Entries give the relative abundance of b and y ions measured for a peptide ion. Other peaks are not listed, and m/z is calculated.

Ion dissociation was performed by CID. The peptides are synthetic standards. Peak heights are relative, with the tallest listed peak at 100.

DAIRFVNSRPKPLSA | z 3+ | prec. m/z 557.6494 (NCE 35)
1. 1156.622|1 <b10>
2. 1068.616|1 <y10>
3. 1059.569|1 <b9>
4. 969.548|1 <y9>
5. 903.468|1 <b8>
6. 855.505|1 <y8>
7. 816.436|4 <b7>
8. 791.447|6 <b14++>
9. 778.457|1 <y14++>
10. 768.473|1 <y7>
11. 747.931|100 <b13++>
12. 742.938|6 <y13++>
13. 702.393|9 <b6>
14. 691.389|7 <b12++>
15. 686.396|17 <y12++>
16. 642.862|35 <b11++>
17. 612.372|7 <y6>
18. 608.346|5 <y11++>
19. 603.325|5 <b5>
20. 578.815|2 <b10++>
21. 530.288|19 <b9++>
22. 515.319|2 <y5>
23. 485.277|7 <y9++>
24. 456.257|7 <b4>
25. 452.238|9 <b8++>
26. 428.256|5 <y8++>
27. 387.224|7 <y4>
28. 351.700|2 <b6++>
29. 306.689|1 <y6++>
30. 302.166|1 <b5++>
31. 300.155|2 <b3>
32. 290.171|1 <y3>
33. 258.163|1 <y5++>
34. 228.632|1 <b4++>
35. 187.071|3 <b2>
36. 177.087|5 <y2>

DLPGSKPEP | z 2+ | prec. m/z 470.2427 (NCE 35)
1. 824.451|3 <y8>
2. 824.415|3 <b8>
3. 711.367|17 <y7>
4. 695.372|1 <b7>
5. 614.314|3 <y6>
6. 598.320|3 <b6>
7. 557.293|2 <y5>
8. 412.729|17 <y8++>
9. 412.711|17 <b8++>
10. 383.193|1 <b4>
11. 356.187|100 <y7++>
12. 348.190|1 <b7++>
13. 342.166|1 <y3>
14. 326.171|1 <b3>
15. 279.150|1 <y5++>
16. 245.113|1 <y2>
17. 229.118|6 <b2>

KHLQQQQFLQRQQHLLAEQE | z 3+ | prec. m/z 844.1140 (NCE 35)
1. 1691.909|1 <b13>
2. 1563.850|1 <b12>
3. 1435.792|1 <b11>
4. 1379.703|1 <y11>
5. 1279.691|1 <b10>
6. 1251.644|1 <y10>
7. 1201.620|11 <y19++>
8. 1151.632|4 <b9>
9. 1133.090|30 <y18++>
10. 1128.111|72 <b18++>
11. 1095.543|3 <y9>
12. 1076.548|14 <y17++>
13. 1063.590|52 <b17++>
14. 1038.548|5 <b8>
15. 1028.072|100 <b16++>
16. 1012.519|5 <y16++>
17. 971.530|56 <b15++>
18. 967.484|2 <y8>
19. 948.490|1 <y15++>
20. 914.987|33 <b14++>
21. 891.480|1 <b7>
22. 884.460|4 <y14++>
23. 846.458|1 <b13++>
24. 820.431|6 <y13++>
25. 782.429|6 <b12++>
26. 763.421|6 <b6>
27. 746.897|8 <y12++>
28. 718.399|16 <b11++>
29. 702.367|7 <y6>
30. 690.355|4 <y11++>
31. 640.349|6 <b10++>
32. 635.362|5 <b5>
33. 626.326|7 <y10++>
34. 589.283|6 <y5>
35. 576.320|1 <b9++>
36. 548.275|1 <y9++>
37. 519.778|1 <b8++>
38. 507.304|2 <b4>
39. 484.246|1 <y8++>
40. 476.199|4 <y4>
41. 446.243|1 <b7++>
42. 420.217|1 <y7++>
43. 405.162|4 <y3>
44. 382.214|2 <b6++>
45. 379.245|2 <b3>
46. 318.185|1 <b5++>
47. 276.119|5 <y2>
48. 266.161|1 <b2>
49. 254.156|1 <b4++>

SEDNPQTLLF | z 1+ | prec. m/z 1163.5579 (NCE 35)
1. 998.479|100 <b9>
2. 947.483|2 <y8>
3. 885.395|66 <b8>
4. 832.456|8 <y7>
5. 772.311|7 <b7>
6. 718.413|17 <y6>
7. 671.263|6 <b6>
8. 621.361|1 <y5>
9. 543.205|1 <b5>
10. 493.302|1 <y4>
11. 446.152|2 <b4>

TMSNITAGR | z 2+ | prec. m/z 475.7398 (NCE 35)
1. 849.425|1 <y8>
2. 776.361|7 <b8>
3. 719.339|23 <b7>
4. 718.384|100 <y7>
5. 648.302|5 <b6>
6. 631.352|17 <y6>
7. 547.254|28 <b5>
8. 517.309|7 <y5>
9. 434.170|14 <b4>
10. 425.216|7 <y8++>
11. 404.225|55 <y4>
12. 359.696|6 <y7++>
13. 320.127|8 <b3>
14. 316.180|30 <y6++>
15. 303.178|16 <y3>
16. 259.158|2 <y5++>
17. 233.095|29 <b2>
18. 232.140|8 <y2>
19. 175.119|21 <y1>

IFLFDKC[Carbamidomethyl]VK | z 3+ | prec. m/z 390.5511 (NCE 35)
1. 924.465|1 <b7>
2. 909.486|1 <y7>
3. 796.402|1 <y6>
4. 764.434|1 <b6>
5. 649.334|1 <y5>
6. 636.339|1 <b5>
7. 534.307|1 <y4>
8. 528.781|100 <y8++>
9. 521.312|1 <b4>
10. 455.247|82 <y7++>
11. 406.212|1 <y3>
12. 398.705|3 <y6++>
13. 382.721|1 <b6++>
14. 374.244|1 <b3>
15. 325.171|1 <y5++>
16. 267.657|1 <y4++>
17. 261.160|8 <b2>
18. 246.181|1 <y2>
19. 203.610|1 <y3++>
20. 147.113|1 <y1>

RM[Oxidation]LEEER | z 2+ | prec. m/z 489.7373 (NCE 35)
1. 822.366|9 <y6>
2. 804.356|21 <b6>
3. 675.331|80 <y5>
4. 675.313|80 <b5>
5. 562.247|1 <y4>
6. 546.270|13 <b4>
7. 433.204|14 <y3>
8. 417.228|1 <b3>
9. 411.687|49 <y6++>
10. 304.162|100 <y2>
11. 304.144|100 <b2>
12. 175.119|20 <y1>

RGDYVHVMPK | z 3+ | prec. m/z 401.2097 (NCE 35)
1. 958.456|2 <b8>
2. 827.416|5 <b7>
3. 728.347|4 <b6>
4. 710.402|2 <y6>
5. 611.333|26 <y5>
6. 591.289|47 <b5>
7. 528.258|12 <b9++>
8. 523.260|4 <y9++>
9. 494.750|3 <y8++>
10. 492.220|35 <b4>
11. 479.732|62 <b8++>
12. 474.274|32 <y4>
13. 437.236|29 <y7++>
14. 414.212|77 <b7++>
15. 375.206|35 <y3>
16. 364.677|100 <b6++>
17. 329.157|29 <b3>
18. 306.170|44 <y5++>
19. 296.148|1 <b5++>
20. 244.166|39 <y2>
21. 237.641|4 <y4++>
22. 214.130|4 <b2>
23. 188.107|1 <y3++>
24. 147.113|14 <y1>

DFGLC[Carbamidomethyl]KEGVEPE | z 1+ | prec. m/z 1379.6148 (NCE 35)
1. 1264.588|37 <y11>
2. 1232.562|4 <b11>
3. 1135.509|100 <b10>
4. 1117.519|31 <y10>
5. 1060.498|1 <y9>
6. 1006.466|42 <b9>
7. 947.414|5 <y8>
8. 907.398|6 <b8>
9. 850.376|23 <b7>
10. 787.383|5 <y7>
11. 721.334|6 <b6>
12. 659.288|1 <y6>
13. 593.239|6 <b5>
14. 530.246|1 <y5>
15. 473.224|1 <y4>
16. 433.208|2 <b4>

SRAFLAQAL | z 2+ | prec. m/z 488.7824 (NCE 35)
1. 889.525|1 <y8>
2. 845.463|13 <b8>
3. 774.426|33 <b7>
4. 733.424|2 <y7>
5. 662.387|1 <y6>
6. 646.367|16 <b6>
7. 575.330|13 <b5>
8. 515.319|3 <y5>
9. 462.246|5 <b4>
10. 423.235|100 <b8++>
11. 402.235|8 <y4>
12. 387.716|9 <b7++>
13. 331.198|7 <y3>
14. 323.687|1 <b6++>
15. 315.178|1 <b3>
16. 288.169|1 <b5++>
17. 244.140|2 <b2>
18. 203.139|15 <y2>
19. 132.102|1 <y1>

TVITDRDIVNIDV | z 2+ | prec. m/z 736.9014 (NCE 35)
1. 1355.717|1 <b12>
2. 1272.679|3 <y11>
3. 1240.690|16 <b11>
4. 1159.595|4 <y10>
5. 1127.605|29 <b10>
6. 1058.548|2 <y9>
7. 1013.563|64 <b9>
8. 943.521|1 <y8>
9. 914.494|40 <b8>
10. 801.410|3 <b7>
11. 787.420|1 <y7>
12. 686.383|4 <b6>
13. 686.378|4 <y12++>
14. 678.362|43 <b12++>
15. 672.393|2 <y6>
16. 636.843|7 <y11++>
17. 620.848|100 <b11++>
18. 580.301|1 <y10++>
19. 564.306|51 <b10++>
20. 559.309|12 <y5>
21. 530.282|1 <b5>
22. 507.285|3 <b9++>
23. 472.264|1 <y8++>
24. 460.240|14 <y4>
25. 415.255|1 <b4>
26. 401.209|1 <b7++>
27. 346.197|6 <y3>
28. 314.207|1 <b3>
29. 233.113|4 <y2>

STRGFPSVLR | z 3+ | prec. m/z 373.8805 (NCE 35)
1. 775.446|1 <y7>
2. 733.363|2 <b7>
3. 718.425|1 <y6>
4. 646.331|1 <b6>
5. 571.356|23 <y5>
6. 549.278|69 <b5>
7. 516.801|2 <y9++>
8. 474.303|28 <y4>
9. 473.261|3 <b9++>
10. 466.277|8 <y8++>
11. 416.719|13 <b8++>
12. 402.210|5 <b4>
13. 388.227|5 <y7++>
14. 387.271|28 <y3>
15. 367.185|17 <b7++>
16. 359.716|2 <y6++>
17. 345.188|4 <b3>
18. 323.669|30 <b6++>
19. 288.203|27 <y2>
20. 286.182|100 <y5++>
21. 275.143|32 <b5++>
22. 237.655|1 <y4++>
23. 194.139|2 <y3++>
24. 189.087|1 <b2>
25. 175.119|7 <y1>
26. 173.098|1 <b3++>